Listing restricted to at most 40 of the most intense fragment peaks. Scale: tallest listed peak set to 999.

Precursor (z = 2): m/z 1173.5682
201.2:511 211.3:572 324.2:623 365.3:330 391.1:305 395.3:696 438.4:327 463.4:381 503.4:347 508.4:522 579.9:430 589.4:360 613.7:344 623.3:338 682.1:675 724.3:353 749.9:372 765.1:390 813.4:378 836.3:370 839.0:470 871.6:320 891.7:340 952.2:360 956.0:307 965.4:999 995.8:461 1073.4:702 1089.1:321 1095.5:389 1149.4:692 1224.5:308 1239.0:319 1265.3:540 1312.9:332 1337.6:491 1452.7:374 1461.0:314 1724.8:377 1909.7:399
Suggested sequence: IPLIAN[+0.9840]GTIDLEC[+57.0215]GSTTNNADR
Probability correct: 0.85
Modified residues: deamidation on N6 and carbamidomethylation on C13; Precursor mass error: +2.1 ppm; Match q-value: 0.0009; Measured neutral mass: 2345.122 Da; Residues the ladder does not order: I1-P2, G7-I9, C13-T17, N18-R22
Peak labels: 324.2 [b3]; 211.3 [b2]; 508.4 [b5]; 1337.6 [y12]; 1909.7 [y18]; 1095.5 [y10]; 1452.7 [y13]; 589.4 [y5]; 623.3 [b6]; 1224.5 [y11]

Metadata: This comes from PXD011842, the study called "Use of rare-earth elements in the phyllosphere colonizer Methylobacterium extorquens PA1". The biological material was derived from Methylorubrum extorquens PA1. Cleavage enzyme: trypsin. Fragment spectra were generated by HCD and measured on Orbitrap Fusion. MS2 resolution: low (0.5 m/z tolerance).